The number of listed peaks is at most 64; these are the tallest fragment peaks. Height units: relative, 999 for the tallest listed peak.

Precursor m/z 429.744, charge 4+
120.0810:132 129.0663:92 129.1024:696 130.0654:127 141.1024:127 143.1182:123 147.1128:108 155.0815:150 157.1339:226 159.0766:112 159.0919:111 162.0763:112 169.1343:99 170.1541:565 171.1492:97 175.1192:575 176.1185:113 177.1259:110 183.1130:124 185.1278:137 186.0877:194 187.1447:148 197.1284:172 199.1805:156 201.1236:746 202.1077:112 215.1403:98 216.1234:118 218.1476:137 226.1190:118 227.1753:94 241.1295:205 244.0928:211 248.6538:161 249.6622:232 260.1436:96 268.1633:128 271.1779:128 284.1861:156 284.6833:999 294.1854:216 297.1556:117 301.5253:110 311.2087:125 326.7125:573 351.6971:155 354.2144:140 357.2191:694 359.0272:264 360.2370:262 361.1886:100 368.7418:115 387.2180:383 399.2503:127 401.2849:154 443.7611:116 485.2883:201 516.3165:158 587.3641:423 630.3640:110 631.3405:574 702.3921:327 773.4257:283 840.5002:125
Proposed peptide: MKTIDQLLADGVAGKR
Reliability: secure, 99%
Modifications: none
Calculated monoisotopic mass: 1714.9400 Da
Intensity explained: 22%
Backbone bonds with an ion: 8 of 15
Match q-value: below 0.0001
Interpreted peaks: y1 175.1192; int ADG 244.0928; b2 260.1436; y6++ 294.1854; y7++ 351.6971; y3 360.2370; b3 361.1886; y8++ 387.2180; y9++ 443.7611; y6 587.3641; y7 702.3921; y8 773.4257

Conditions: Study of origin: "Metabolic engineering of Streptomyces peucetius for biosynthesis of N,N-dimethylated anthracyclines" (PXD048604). This sample is of Streptomyces peucetius subsp. caesius origin. Digestion of the proteins employed trypsin. Recorded with HCD fragmentation (instrument: Q Exactive HF).